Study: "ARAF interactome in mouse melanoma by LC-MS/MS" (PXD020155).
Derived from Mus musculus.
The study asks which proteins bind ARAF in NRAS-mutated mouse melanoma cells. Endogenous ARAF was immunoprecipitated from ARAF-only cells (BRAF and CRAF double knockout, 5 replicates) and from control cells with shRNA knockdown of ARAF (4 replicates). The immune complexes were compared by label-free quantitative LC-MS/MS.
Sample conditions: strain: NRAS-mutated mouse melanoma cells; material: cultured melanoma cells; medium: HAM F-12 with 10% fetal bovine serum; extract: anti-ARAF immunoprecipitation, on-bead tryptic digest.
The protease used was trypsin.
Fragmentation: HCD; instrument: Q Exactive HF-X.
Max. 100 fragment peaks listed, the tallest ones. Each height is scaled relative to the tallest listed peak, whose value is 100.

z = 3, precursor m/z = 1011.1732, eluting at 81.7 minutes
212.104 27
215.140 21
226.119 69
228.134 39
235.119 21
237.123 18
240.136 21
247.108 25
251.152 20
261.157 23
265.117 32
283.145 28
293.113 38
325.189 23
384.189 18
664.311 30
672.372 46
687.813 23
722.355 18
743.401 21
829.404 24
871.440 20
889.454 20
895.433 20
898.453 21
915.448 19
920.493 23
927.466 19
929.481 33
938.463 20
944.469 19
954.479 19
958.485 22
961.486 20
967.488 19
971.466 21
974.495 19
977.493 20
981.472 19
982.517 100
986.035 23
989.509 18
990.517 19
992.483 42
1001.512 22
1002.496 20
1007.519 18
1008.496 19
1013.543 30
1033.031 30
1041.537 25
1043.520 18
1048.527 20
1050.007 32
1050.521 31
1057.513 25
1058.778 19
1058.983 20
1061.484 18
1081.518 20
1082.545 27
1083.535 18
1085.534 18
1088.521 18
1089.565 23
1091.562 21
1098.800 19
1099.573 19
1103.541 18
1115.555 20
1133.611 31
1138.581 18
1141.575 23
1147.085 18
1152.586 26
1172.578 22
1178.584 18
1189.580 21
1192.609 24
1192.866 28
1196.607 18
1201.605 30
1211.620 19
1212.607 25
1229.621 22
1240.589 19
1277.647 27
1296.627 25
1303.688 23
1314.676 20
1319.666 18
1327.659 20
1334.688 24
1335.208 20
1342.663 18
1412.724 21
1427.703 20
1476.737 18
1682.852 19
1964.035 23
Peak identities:
  664.311 y5
  920.493 y7 +KK
  1133.611 y9 +NV
  1682.852 y14
  1964.035 y17 +PAL
  982.517 y17++
  1033.031 y18++ +T
  1089.565 y19++ +L
  1147.085 y20++ +D
  1211.620 y21++ +E
  1327.659 y23++ +TM
  265.117 b2 +YT
  889.454 y15-H2O++
  1138.581 y20-NH3++
  247.108 b2-H2O
  237.123 a2
First choice: YTLTMEDLTPALSEYGINVKKPHYFT
ID confidence: 90%
Mods: none; Elemental formula: C140H211N31O42S; Monoisotopic mass: 3030.5049 Da; Precursor mass error: -2.3 ppm; Intensity explained: 19%; Cleavages seen: 11 of 25; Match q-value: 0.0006; Protein: Transcription initiation factor TFIID subunit 10 (Taf10, Q8K0H5); Residues: 193-218; Protein's organism: Mus musculus